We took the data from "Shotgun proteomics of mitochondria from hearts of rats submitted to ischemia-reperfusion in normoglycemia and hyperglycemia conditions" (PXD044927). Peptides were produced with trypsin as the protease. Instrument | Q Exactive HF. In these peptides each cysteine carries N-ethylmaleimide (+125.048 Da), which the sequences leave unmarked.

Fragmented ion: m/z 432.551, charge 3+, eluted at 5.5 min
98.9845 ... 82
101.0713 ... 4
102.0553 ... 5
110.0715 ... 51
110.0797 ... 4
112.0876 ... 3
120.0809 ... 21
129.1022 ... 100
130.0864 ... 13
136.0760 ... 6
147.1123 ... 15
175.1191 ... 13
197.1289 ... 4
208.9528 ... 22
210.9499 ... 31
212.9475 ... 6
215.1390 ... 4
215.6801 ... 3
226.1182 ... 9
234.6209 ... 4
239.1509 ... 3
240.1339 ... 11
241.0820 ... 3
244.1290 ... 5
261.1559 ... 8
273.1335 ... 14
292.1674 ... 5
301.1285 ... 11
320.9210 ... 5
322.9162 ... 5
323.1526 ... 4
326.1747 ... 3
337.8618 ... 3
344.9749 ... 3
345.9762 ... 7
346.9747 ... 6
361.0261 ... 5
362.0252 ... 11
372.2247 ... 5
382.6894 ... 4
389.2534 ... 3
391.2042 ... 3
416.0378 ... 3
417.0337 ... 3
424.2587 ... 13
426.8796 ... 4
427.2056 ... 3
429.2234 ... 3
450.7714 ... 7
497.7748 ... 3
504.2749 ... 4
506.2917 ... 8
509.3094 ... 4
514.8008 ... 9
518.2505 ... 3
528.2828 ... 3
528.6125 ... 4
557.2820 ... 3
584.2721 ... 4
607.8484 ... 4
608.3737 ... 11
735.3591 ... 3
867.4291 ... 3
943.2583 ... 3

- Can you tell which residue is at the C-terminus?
  K, that is, lysine.

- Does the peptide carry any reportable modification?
  No.

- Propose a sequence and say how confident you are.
  - HYKTDFDKNK	secure, 99%

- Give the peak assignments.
  y1 (147.11), y2 (261.16), y3 (389.25), y4 (504.27), y5^2+ (326.17), y7 (867.43), b2 (301.13), b3 (429.22), b5^2+ (323.15), b8^2+ (518.25), y1-H2O (129.10), y1-NH3 (130.09), y2-NH3 (244.13), y3-NH3 (372.22), a2 (273.13), precursor-NH3^3+ (426.88), Imm-H (110.07), Imm-F (120.08), Imm-Y (136.08)

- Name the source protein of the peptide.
  Isocitrate dehydrogenase [NADP], mitochondrial (Idh2, P56574), residues 273 to 282.

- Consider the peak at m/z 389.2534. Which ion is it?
  The peak at m/z 389.2534 comes from y3, that is, the last 3 residues (KNK), charge 1+.